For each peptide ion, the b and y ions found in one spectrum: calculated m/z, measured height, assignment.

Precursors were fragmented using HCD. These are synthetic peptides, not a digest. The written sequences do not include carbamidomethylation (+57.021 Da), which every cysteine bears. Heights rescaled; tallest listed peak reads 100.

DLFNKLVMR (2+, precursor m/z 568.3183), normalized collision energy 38
m/z=175.119 | y=100.0 | annotation=y1
m/z=229.118 | y=13.0 | annotation=b2
m/z=306.159 | y=6.9 | annotation=y2
m/z=380.729 | y=3.5 | annotation=y6^2
m/z=405.228 | y=12.0 | annotation=y3
m/z=454.263 | y=3.9 | annotation=y7^2
m/z=518.312 | y=27.7 | annotation=y4
m/z=646.407 | y=17.6 | annotation=y5
m/z=760.450 | y=30.4 | annotation=y6
m/z=907.518 | y=29.2 | annotation=y7

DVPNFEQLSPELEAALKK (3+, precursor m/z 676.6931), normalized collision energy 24
m/z=147.113 | y=1.1 | annotation=y1
m/z=215.103 | y=17.8 | annotation=b2
m/z=265.687 | y=0.4 | annotation=y5^2
m/z=275.208 | y=0.9 | annotation=y2
m/z=312.155 | y=0.8 | annotation=b3
m/z=386.750 | y=1.0 | annotation=y7^2
m/z=388.292 | y=0.4 | annotation=y3
m/z=459.329 | y=0.7 | annotation=y4
m/z=499.798 | y=10.2 | annotation=y9^2
m/z=530.366 | y=1.4 | annotation=y5
m/z=543.314 | y=4.0 | annotation=y10^2
m/z=573.267 | y=0.5 | annotation=b5
m/z=599.856 | y=1.9 | annotation=y11^2
m/z=659.409 | y=1.3 | annotation=y6
m/z=663.885 | y=2.5 | annotation=y12^2
m/z=728.406 | y=6.5 | annotation=y13^2
m/z=772.493 | y=1.1 | annotation=y7
m/z=801.940 | y=10.9 | annotation=y14^2
m/z=858.962 | y=8.5 | annotation=y15^2
m/z=907.488 | y=100.0 | annotation=y16^2
m/z=998.588 | y=7.4 | annotation=y9
m/z=1085.620 | y=2.3 | annotation=y10
m/z=1198.704 | y=0.9 | annotation=y11
m/z=1326.763 | y=0.5 | annotation=y12

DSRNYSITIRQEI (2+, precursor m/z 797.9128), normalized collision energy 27
m/z=359.167 | y=1.7 | annotation=b3
m/z=469.222 | y=0.4 | annotation=b8^2
m/z=545.304 | y=1.1 | annotation=y4
m/z=603.815 | y=4.4 | annotation=b10^2
m/z=658.388 | y=0.6 | annotation=y5
m/z=667.844 | y=1.4 | annotation=b11^2
m/z=696.883 | y=1.5 | annotation=y11^2
m/z=732.365 | y=9.2 | annotation=b12^2
m/z=740.399 | y=100.0 | annotation=y12^2
m/z=759.436 | y=2.0 | annotation=y6
m/z=836.390 | y=2.1 | annotation=b7
m/z=872.520 | y=1.1 | annotation=y7
m/z=937.437 | y=0.8 | annotation=b8
m/z=959.552 | y=1.8 | annotation=y8
m/z=1050.521 | y=1.4 | annotation=b9
m/z=1122.615 | y=1.2 | annotation=y9
m/z=1236.658 | y=1.4 | annotation=y10

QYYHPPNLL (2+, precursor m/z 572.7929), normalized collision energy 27
m/z=132.102 | y=26.7 | annotation=y1
m/z=245.186 | y=19.0 | annotation=y2
m/z=292.129 | y=6.5 | annotation=b2
m/z=359.229 | y=1.1 | annotation=y3
m/z=450.704 | y=7.2 | annotation=b7^2
m/z=455.193 | y=4.2 | annotation=b3
m/z=456.282 | y=7.9 | annotation=y4
m/z=507.246 | y=6.7 | annotation=b8^2
m/z=553.334 | y=100.0 | annotation=y5
m/z=592.251 | y=9.0 | annotation=b4
m/z=689.304 | y=1.1 | annotation=b5
m/z=690.393 | y=7.4 | annotation=y6
m/z=786.357 | y=1.7 | annotation=b6
m/z=853.457 | y=19.1 | annotation=y7
m/z=900.400 | y=20.1 | annotation=b7
m/z=1013.484 | y=9.8 | annotation=b8
m/z=1016.520 | y=6.9 | annotation=y8

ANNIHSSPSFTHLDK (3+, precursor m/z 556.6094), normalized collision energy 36
m/z=147.113 | y=43.6 | annotation=y1
m/z=186.087 | y=100.0 | annotation=b2
m/z=256.645 | y=23.6 | annotation=y4^2
m/z=262.140 | y=64.5 | annotation=y2
m/z=275.640 | y=2.0 | annotation=b5^2
m/z=300.130 | y=64.3 | annotation=b3
m/z=307.169 | y=16.8 | annotation=y5^2
m/z=362.672 | y=2.9 | annotation=b7^2
m/z=375.224 | y=74.8 | annotation=y3
m/z=380.703 | y=8.8 | annotation=y6^2
m/z=411.199 | y=1.6 | annotation=b8^2
m/z=413.214 | y=14.9 | annotation=b4
m/z=454.715 | y=1.6 | annotation=b9^2
m/z=472.745 | y=51.8 | annotation=y8^2
m/z=512.283 | y=86.5 | annotation=y4
m/z=516.261 | y=5.2 | annotation=y9^2
m/z=550.273 | y=24.7 | annotation=b5
m/z=559.777 | y=2.0 | annotation=y10^2
m/z=613.330 | y=89.7 | annotation=y5
m/z=628.307 | y=46.8 | annotation=y11^2
m/z=637.305 | y=16.2 | annotation=b6
m/z=684.849 | y=3.0 | annotation=y12^2
m/z=703.844 | y=1.6 | annotation=b13^2
m/z=724.337 | y=35.2 | annotation=b7
m/z=741.870 | y=5.7 | annotation=y13^2
m/z=760.399 | y=51.0 | annotation=y6
m/z=798.892 | y=7.7 | annotation=y14^2
m/z=821.390 | y=3.4 | annotation=b8
m/z=847.431 | y=62.6 | annotation=y7
m/z=908.422 | y=11.3 | annotation=b9
m/z=944.484 | y=59.5 | annotation=y8
m/z=1031.516 | y=30.2 | annotation=y9
m/z=1118.548 | y=48.3 | annotation=y10
m/z=1156.538 | y=3.1 | annotation=b11
m/z=1255.607 | y=14.5 | annotation=y11

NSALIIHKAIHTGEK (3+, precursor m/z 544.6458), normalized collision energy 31
m/z=147.113 | y=15.9 | annotation=y1
m/z=202.082 | y=31.6 | annotation=b2
m/z=273.119 | y=13.2 | annotation=b3
m/z=286.145 | y=3.2 | annotation=y5^2
m/z=333.177 | y=4.2 | annotation=y3
m/z=386.203 | y=3.9 | annotation=b4
m/z=434.225 | y=16.0 | annotation=y4
m/z=442.253 | y=9.3 | annotation=y8^2
m/z=510.783 | y=38.6 | annotation=y9^2
m/z=567.325 | y=42.4 | annotation=y10^2
m/z=571.283 | y=18.3 | annotation=y5
m/z=623.867 | y=67.1 | annotation=y11^2
m/z=680.409 | y=72.1 | annotation=y12^2
m/z=684.367 | y=9.6 | annotation=y6
m/z=715.928 | y=100.0 | annotation=y13^2
m/z=755.405 | y=36.5 | annotation=y7
m/z=759.444 | y=52.6 | annotation=y14^2
m/z=883.500 | y=23.4 | annotation=y8
m/z=1020.559 | y=18.6 | annotation=y9
m/z=1133.643 | y=7.3 | annotation=y10

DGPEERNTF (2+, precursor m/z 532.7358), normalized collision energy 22
m/z=166.086 | y=18.8 | annotation=y1
m/z=173.056 | y=2.7 | annotation=b2
m/z=267.134 | y=8.3 | annotation=y2
m/z=270.108 | y=2.6 | annotation=b3
m/z=381.177 | y=0.6 | annotation=y3
m/z=399.151 | y=5.3 | annotation=b4
m/z=399.672 | y=1.3 | annotation=b7^2
m/z=446.712 | y=100.0 | annotation=y7^2
m/z=450.196 | y=34.6 | annotation=b8^2
m/z=475.222 | y=12.7 | annotation=y8^2
m/z=528.194 | y=3.7 | annotation=b5
m/z=537.278 | y=10.7 | annotation=y4
m/z=666.321 | y=13.5 | annotation=y5
m/z=684.295 | y=2.5 | annotation=b6
m/z=795.363 | y=6.1 | annotation=y6
m/z=798.338 | y=5.5 | annotation=b7
m/z=892.416 | y=3.9 | annotation=y7
m/z=899.385 | y=8.4 | annotation=b8
m/z=949.437 | y=0.2 | annotation=y8

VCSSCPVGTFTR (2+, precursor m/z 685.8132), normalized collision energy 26
m/z=175.119 | y=3.6 | annotation=y1
m/z=260.106 | y=47.6 | annotation=b2
m/z=276.167 | y=3.8 | annotation=y2
m/z=347.138 | y=9.8 | annotation=b3
m/z=389.216 | y=3.7 | annotation=y7^2
m/z=423.235 | y=8.6 | annotation=y3
m/z=434.170 | y=4.8 | annotation=b4
m/z=469.232 | y=4.5 | annotation=y8^2
m/z=524.283 | y=4.1 | annotation=y4
m/z=556.264 | y=0.6 | annotation=y10^2
m/z=581.304 | y=30.2 | annotation=y5
m/z=594.201 | y=9.0 | annotation=b5
m/z=636.279 | y=25.7 | annotation=y11^2
m/z=680.373 | y=4.0 | annotation=y6
m/z=691.254 | y=1.0 | annotation=b6
m/z=777.425 | y=100.0 | annotation=y7
m/z=790.322 | y=4.0 | annotation=b7
m/z=937.456 | y=26.8 | annotation=y8
m/z=948.391 | y=0.7 | annotation=b9
m/z=1024.488 | y=28.0 | annotation=y9
m/z=1111.520 | y=96.7 | annotation=y10
m/z=1271.551 | y=2.5 | annotation=y11

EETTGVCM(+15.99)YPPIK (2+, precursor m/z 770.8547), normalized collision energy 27
m/z=147.113 | y=23.7 | annotation=y1
m/z=259.092 | y=22.7 | annotation=b2
m/z=357.250 | y=15.4 | annotation=y3
m/z=360.140 | y=7.4 | annotation=b3
m/z=454.302 | y=88.8 | annotation=y4
m/z=461.188 | y=2.3 | annotation=b4
m/z=462.720 | y=6.8 | annotation=y7^2
m/z=512.254 | y=1.8 | annotation=y8^2
m/z=518.209 | y=2.1 | annotation=b5
m/z=540.764 | y=5.8 | annotation=y9^2
m/z=591.288 | y=21.7 | annotation=y10^2
m/z=617.278 | y=5.0 | annotation=b6
m/z=617.366 | y=14.4 | annotation=y5
m/z=641.812 | y=20.1 | annotation=y11^2
m/z=706.333 | y=2.7 | annotation=y12^2
m/z=764.401 | y=12.2 | annotation=y6
m/z=924.432 | y=100.0 | annotation=y7
m/z=1023.500 | y=18.5 | annotation=y8
m/z=1080.522 | y=71.0 | annotation=y9
m/z=1087.407 | y=5.6 | annotation=b9
m/z=1181.569 | y=30.7 | annotation=y10
m/z=1282.617 | y=17.9 | annotation=y11
m/z=1394.597 | y=2.6 | annotation=b12